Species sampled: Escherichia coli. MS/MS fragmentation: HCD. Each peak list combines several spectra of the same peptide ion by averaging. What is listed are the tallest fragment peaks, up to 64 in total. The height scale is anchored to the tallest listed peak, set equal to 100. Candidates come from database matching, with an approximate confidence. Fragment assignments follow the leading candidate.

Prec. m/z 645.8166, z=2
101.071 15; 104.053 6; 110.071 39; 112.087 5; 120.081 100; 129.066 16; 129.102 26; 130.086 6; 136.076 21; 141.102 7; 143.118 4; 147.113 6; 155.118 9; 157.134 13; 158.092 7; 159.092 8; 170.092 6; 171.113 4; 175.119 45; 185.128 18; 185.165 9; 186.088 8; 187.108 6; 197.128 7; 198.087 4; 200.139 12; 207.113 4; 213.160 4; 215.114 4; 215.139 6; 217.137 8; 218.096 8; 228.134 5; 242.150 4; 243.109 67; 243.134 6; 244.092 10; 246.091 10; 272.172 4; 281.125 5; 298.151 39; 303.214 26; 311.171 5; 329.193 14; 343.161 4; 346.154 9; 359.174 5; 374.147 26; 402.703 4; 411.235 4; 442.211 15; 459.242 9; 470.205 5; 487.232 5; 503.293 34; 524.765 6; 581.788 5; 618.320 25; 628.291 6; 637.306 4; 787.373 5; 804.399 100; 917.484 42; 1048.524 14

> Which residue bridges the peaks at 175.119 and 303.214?
The difference is 128.095, which corresponds to lysine (K), residue mass 128.095.

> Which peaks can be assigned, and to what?
a2 101.071 | immonium M 104.053 | immonium R-NH3 112.087 | b2 129.066 | y1-NH3 158.092 | immonium W 159.092 | y1 175.119 | internal AN 186.088 | a3 215.114 | internal NM-CO 218.096 | b3 243.109 | internal NM 246.091 | y2 303.214 | a4 346.154 | internal NMI 359.174 | b4 374.147 | y6++ 402.703 | y7++ 459.242 | b5-NH3 470.205 | b5 487.232 | y4 503.293 | y8++ 524.765 | y9++ 581.788 | y5 618.320 | p-NH3++ 637.306 | y6-NH3 787.373 | y6 804.399 | y7 917.484 | y8 1048.524

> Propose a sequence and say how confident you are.
GANMIWDAEKR
Match probability: 0.99

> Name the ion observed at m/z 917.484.
The ion y7 accounts for m/z 917.484: the last 7 residues (IWDAEKR), charge 1+.

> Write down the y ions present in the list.
y1, y2, y4, y5, y6, y7, y8 and y9.

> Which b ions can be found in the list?
b2, b3, b4 and b5.